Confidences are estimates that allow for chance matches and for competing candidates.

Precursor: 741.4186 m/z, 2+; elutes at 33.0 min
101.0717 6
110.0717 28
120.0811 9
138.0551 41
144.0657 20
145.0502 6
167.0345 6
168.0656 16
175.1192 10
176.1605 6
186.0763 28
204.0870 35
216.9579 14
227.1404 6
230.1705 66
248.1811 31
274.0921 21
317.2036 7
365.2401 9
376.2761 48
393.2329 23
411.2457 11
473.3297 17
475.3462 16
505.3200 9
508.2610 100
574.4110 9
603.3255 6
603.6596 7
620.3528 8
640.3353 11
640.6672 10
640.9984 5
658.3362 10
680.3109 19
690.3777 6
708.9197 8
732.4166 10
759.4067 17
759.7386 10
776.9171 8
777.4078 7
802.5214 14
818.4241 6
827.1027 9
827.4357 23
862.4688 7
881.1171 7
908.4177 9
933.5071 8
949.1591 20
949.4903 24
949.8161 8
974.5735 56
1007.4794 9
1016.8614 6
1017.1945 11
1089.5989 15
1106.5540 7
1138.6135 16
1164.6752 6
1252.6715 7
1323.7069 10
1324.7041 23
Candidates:
* [TMT6plex]-YN[Deamidated]GDVEVVK[TMT6plex] (confident, 99%)
Chemical formula: C61[13C]8H110N12[15N]2O21
Theoretical neutral mass: 1480.8179 Da
Intensity explained: 39%
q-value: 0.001
Observed mass: 1480.823 Da
Identified fragments:
101.0717 6 ?
110.0717 28 ?
120.0811 9 ?
138.0551 41 ?
144.0657 20 ?
145.0502 6 ?
167.0345 6 ?
168.0656 16 ?
175.1192 10 ?
176.1605 6 ?
186.0763 28 ?
204.0870 35 ?
216.9579 14 ?
227.1404 6 ?
230.1705 66 whole tag
248.1811 31 ?
274.0921 21 ?
317.2036 7 ?
365.2401 9 a1
376.2761 48 y1
393.2329 23 b1
411.2457 11 ?
473.3297 17 ?
475.3462 16 y2
505.3200 9 ?
508.2610 100 b2
574.4110 9 y3
603.3255 6 ?
603.6596 7 ?
620.3528 8 ?
640.3353 11 ?
640.6672 10 ?
640.9984 5 ?
658.3362 10 ?
680.3109 19 b4
690.3777 6 ?
708.9197 8 ?
732.4166 10 p-H2O++
759.4067 17 ?
759.7386 10 ?
776.9171 8 ?
777.4078 7 ?
802.5214 14 y5
818.4241 6 ?
827.1027 9 ?
827.4357 23 ?
862.4688 7 ?
881.1171 7 ?
908.4177 9 b6
933.5071 8 ?
949.1591 20 ?
949.4903 24 ?
949.8161 8 ?
974.5735 56 y7
1007.4794 9 b7
1016.8614 6 ?
1017.1945 11 ?
1089.5989 15 y8
1106.5540 7 b8
1138.6135 16 ?
1164.6752 6 ?
1252.6715 7 ?
1323.7069 10 ?
1324.7041 23 ?

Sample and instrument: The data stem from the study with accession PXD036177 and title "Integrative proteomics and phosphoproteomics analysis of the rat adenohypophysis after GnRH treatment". Sample source (organism): Rattus norvegicus. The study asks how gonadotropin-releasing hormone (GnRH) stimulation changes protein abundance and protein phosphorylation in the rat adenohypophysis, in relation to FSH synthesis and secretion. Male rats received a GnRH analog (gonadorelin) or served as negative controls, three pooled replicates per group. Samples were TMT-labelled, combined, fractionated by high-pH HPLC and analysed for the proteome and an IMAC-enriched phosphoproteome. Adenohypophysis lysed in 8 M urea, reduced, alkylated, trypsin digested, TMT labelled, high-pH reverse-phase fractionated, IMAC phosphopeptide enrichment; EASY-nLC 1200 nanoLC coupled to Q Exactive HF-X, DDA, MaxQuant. Recorded for this sample: material: adenohypophysis; multiplexed conditions: negative control and GnRH (gonadorelin) treated. Digested with trypsin. Precursor fragmentation: HCD.